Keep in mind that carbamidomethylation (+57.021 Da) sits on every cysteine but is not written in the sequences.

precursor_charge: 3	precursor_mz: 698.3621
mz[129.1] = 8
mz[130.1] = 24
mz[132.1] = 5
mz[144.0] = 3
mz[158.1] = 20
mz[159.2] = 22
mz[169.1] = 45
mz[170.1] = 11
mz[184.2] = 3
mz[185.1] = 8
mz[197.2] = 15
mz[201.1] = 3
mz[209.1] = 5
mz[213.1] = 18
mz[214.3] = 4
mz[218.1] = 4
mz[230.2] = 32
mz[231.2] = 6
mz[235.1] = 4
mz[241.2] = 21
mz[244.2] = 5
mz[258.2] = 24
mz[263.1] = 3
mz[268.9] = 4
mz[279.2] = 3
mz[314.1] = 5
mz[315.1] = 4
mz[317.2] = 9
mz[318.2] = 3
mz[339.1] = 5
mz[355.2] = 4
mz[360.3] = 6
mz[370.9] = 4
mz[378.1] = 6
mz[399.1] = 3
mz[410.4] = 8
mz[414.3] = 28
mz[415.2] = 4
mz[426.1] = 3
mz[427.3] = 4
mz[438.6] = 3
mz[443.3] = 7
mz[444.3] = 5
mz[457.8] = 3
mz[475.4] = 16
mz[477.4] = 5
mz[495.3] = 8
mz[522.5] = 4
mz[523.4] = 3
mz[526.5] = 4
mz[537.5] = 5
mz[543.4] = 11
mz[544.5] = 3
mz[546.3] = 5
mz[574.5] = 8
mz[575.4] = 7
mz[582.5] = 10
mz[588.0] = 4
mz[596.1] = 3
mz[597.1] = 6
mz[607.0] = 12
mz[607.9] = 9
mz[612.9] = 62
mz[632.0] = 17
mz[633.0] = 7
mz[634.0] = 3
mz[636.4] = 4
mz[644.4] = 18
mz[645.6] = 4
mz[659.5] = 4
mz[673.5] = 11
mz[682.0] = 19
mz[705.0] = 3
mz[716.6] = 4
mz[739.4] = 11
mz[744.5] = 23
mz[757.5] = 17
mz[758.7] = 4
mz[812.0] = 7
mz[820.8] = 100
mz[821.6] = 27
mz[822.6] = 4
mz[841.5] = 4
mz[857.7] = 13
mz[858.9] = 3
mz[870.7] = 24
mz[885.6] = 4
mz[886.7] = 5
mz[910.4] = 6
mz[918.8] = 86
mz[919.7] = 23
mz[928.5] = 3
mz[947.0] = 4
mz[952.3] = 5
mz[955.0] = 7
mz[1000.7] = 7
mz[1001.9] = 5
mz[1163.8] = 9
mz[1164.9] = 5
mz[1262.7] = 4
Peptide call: WAPVYDVVYDKLTEPAAR
Confidence in the match: confident
PTMs: none | Formula: C98H145N23O28 | Calculated mass: 2092.0629 Da | Share of listed intensity explained: 45% | Bond coverage: 12 of 17 | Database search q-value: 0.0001 | Protein: SAM-dependent methyltransferase (BK022_17430, A0A1S1P4Z0) | Protein positions: 23-40 | Order not shown by the fragments: W1-A2, Y5-V7, A16-R18
Fragment matches: 158.1 y1-NH3; 230.2 a2; 258.2 b2; 317.2 y3; 355.2 b3; 414.3 y4; 415.2 y4 isotope; 543.4 y5; 544.5 y5 isotope; 582.5 y10²⁺; 612.9 y16³⁺; 632.0 y11²⁺; 644.4 y6; 645.6 y6 isotope; 739.4 y13²⁺ or y7-H2O; 757.5 y7; 758.7 y7 isotope; 820.8 y14²⁺; 885.6 y8; 918.8 y16²⁺; 1000.7 y9; 1163.8 y10; 1164.9 y10 isotope; 1262.7 y11

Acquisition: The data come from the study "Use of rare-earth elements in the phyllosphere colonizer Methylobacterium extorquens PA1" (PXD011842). Sample origin: Methylorubrum extorquens PA1. The sample: strain: PA1; material: bacterial cells. Proteolysis: trypsin. Instrument: Orbitrap Fusion, HCD. The fragment scans are low resolution (about ±0.5 m/z).